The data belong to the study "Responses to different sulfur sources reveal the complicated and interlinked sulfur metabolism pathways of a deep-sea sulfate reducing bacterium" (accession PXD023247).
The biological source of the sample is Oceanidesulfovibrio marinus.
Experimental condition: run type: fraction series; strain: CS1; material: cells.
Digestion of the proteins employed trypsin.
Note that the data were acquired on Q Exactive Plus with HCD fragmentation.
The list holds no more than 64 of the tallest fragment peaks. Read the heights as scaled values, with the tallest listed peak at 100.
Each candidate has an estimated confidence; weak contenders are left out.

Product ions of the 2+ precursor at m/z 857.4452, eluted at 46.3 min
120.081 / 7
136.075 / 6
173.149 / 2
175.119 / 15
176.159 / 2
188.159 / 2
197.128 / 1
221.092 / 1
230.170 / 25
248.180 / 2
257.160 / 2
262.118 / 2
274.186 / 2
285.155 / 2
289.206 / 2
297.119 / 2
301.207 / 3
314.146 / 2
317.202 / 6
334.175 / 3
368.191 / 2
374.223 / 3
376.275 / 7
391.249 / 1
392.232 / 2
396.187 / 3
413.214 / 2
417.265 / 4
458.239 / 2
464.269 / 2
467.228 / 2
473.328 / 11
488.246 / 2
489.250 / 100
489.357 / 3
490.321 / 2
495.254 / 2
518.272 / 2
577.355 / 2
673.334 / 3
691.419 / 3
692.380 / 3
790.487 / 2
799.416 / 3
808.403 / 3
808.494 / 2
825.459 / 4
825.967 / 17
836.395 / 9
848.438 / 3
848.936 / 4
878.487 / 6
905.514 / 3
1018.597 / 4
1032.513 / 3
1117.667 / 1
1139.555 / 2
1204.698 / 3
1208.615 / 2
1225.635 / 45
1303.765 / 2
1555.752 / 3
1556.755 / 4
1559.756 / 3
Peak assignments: 120.08 [immonium F]; 136.08 [immonium Y]; 175.12 [y1]; 197.13 [int(PV)]; 230.17 [tag ion]; 257.16 [y2-NH3]; 262.12 [int(FN)]; 274.19 [y2]; 289.21 [a1]; 317.20 [b1]; 374.22 [b2]; 458.24 [int(PVFN)]; 489.25 [b3]; 518.27 [y4-NH3]; 673.33 [b5]; 808.40 [a6]; 836.40 [b6]; 848.44 [precursor-H2O^2]; 848.94 [precursor-NH3^2]; 878.49 [y7]; 1032.51 [b8]; 1208.62 [y10-NH3]; 1225.64 [y10]
Putative peptide: (tmt)-SGDPSYPVFNFVR
Conf.: 0.99
Next best: n/a
Calculated monoisotopic mass: 1712.8725 Da; Precursor mass error: +1.9 ppm; Share of listed intensity explained: 67%; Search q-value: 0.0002; Precursor neutral mass: 1712.876 Da; Order not fixed by the main ion series: P4-S5, P7-V8, F9-F11